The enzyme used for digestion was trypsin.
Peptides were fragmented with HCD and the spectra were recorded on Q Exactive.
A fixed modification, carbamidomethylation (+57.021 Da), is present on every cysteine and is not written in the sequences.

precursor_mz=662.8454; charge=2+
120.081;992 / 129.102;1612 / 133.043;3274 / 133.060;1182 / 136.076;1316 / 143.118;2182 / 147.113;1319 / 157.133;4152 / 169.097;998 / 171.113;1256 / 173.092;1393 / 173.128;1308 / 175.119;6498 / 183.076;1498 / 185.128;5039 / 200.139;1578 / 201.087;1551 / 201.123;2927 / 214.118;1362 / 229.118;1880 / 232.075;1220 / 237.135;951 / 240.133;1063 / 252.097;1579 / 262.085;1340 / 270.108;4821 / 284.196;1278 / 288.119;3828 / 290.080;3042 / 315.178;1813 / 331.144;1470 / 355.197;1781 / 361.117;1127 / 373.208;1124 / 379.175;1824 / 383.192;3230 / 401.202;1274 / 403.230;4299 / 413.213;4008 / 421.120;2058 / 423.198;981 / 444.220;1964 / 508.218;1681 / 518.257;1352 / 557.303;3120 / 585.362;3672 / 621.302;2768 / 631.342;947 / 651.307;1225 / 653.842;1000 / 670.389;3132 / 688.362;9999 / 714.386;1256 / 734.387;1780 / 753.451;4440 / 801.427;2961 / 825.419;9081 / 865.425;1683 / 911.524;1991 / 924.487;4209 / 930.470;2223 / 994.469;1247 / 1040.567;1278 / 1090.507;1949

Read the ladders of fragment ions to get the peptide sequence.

For precursor m/z 662.8454 and charge 2+: neutral mass 1323.676 Da.

y ladder as read from the C-terminus, with water plus a proton (19.018) as the base:
y1 175.119: +156.101 = R
y3 403.230: +228.111 = a gap that may be D + L/I, or E + V, or M + P (this step gives no order)
y4 518.257: +115.027 = D
y5 631.342: +113.085 = L/I
y6 688.362: +57.020 = G
y7 825.419: +137.057 = H
y8 924.487: +99.068 = V
Beyond the last y ion, up to the whole peptide (MH+): 400.20 = a gap that this step does not resolve

b ions in order from the N-terminus, measured from a proton (1.007):
b2 201.087: +200.080 = a gap that may be A + E (this step gives no order)
b3 288.119: +87.032 = S
b4 401.202: +113.083 = L/I

Partial sequence: {200.080}SLVHGLD{228.111}R. Each L may be isoleucine.

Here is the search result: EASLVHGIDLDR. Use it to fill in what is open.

Gap 200.080 -> EA (200.080)
Gap 228.111 -> LD (228.111)
Its calculated mass is 1323.678 Da, and the precursor gives 1323.676.

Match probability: 99%
Annotated peaks: 688.362 y6, 825.419 y7, 175.119 y1, 270.108 b3-H2O, 403.230 y3, 924.487 y8, 413.213 y7 2+, 288.119 b3, 383.192 b4-H2O, 201.087 b2, 183.076 b2-H2O, 173.092 a2, 518.257 y4, 401.202 b4, 373.208 a4, 653.842 prec-H2O 2+, 423.198 internal HGID, 631.342 y5
Another precursor seems to contribute: VACEMLIEGM(+15.99)R [z=2] - 171.113 b2, 331.144 b3, 379.175 y3, 508.218 y4, 621.302 y5, 734.387 y6, 865.425 y7, 994.469 y8